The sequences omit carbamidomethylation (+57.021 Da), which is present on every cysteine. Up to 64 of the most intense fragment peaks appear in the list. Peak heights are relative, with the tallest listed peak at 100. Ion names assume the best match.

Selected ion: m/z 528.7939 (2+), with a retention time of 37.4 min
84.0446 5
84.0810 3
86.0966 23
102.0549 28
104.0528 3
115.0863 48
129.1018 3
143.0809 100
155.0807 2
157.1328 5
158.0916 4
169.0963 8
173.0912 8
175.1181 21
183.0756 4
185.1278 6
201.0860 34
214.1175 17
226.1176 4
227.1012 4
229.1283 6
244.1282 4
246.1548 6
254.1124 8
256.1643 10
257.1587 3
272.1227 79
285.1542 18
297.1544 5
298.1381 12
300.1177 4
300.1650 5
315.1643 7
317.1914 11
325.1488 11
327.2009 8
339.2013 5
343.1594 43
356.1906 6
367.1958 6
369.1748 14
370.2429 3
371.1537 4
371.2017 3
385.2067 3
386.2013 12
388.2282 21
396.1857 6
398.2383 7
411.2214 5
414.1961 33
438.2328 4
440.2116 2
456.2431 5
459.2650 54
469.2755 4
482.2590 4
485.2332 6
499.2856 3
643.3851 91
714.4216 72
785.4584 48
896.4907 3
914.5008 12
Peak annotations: 84.0446: immonium E-H2O, 86.0966: immonium L/I, 102.0549: immonium E, 115.0863: a2, 143.0809: b2, 158.0916: y1-NH3, 175.1181: y1, 244.1282: a3, 254.1124: b3-H2O, 272.1227: b3, 367.1958: b4-H2O, 385.2067: b4, 785.4584: y8, 896.4907: y9-H2O, 914.5008: y9
Proposed peptide: AAELLQAAGGR, fairly confident, 90%
Chemical formula: C44H77N15O15
Calculated monoisotopic mass: 1055.5724 Da
Backbone bonds with an ion: 4 of 10
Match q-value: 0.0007

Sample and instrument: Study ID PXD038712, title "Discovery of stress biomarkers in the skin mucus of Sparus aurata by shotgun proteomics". Sample from Sparus aurata. Sample conditions: material: skin mucus; treatment: hypoxia. Peptides were generated by digestion with trypsin. The mass spectrometer used for acquisition was Q Exactive.